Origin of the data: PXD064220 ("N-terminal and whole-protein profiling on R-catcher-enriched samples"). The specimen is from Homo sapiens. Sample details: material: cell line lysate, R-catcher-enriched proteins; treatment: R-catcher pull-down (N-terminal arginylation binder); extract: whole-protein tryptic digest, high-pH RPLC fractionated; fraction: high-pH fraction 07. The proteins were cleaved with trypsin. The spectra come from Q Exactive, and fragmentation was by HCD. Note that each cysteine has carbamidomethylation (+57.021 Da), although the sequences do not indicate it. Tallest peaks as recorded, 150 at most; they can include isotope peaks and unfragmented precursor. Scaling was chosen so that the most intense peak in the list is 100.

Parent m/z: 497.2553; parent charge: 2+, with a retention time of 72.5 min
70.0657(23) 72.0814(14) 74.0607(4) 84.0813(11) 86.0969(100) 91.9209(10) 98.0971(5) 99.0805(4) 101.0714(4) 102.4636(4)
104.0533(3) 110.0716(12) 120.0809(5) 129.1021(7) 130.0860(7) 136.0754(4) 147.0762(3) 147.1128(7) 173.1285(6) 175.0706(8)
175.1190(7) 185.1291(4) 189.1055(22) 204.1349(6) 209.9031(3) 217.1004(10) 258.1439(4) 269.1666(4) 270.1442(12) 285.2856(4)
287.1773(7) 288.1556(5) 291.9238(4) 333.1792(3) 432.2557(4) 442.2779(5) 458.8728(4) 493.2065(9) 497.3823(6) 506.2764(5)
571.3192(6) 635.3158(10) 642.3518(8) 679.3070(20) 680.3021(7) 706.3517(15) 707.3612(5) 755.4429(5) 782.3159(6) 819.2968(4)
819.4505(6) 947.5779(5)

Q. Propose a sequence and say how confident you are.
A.
* SSLAELM[Oxidation]AR	very high

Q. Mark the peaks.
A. 86.0969 -> imm(L/I), 104.0533 -> imm(M), 147.0762 -> a2, 175.0706 -> b2, 175.1190 -> y1, 270.1442 -> b3-H2O, 288.1556 -> b3, 442.2779 -> y4-CH4SO, 506.2764 -> y4, 571.3192 -> y5-CH4SO, 635.3158 -> y5, 706.3517 -> y6, 707.3612 -> y6 iso1, 755.4429 -> y7-CH4SO, 819.4505 -> y7

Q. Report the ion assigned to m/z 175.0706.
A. The identity of the m/z 175.0706 peak is b2: the first 2 residues (SS), charge 1+.

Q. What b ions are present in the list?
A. b2 and b3.

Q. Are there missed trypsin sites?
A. None present.

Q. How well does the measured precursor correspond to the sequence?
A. Error in ppm: 0.0 (calculated m/z 497.2553).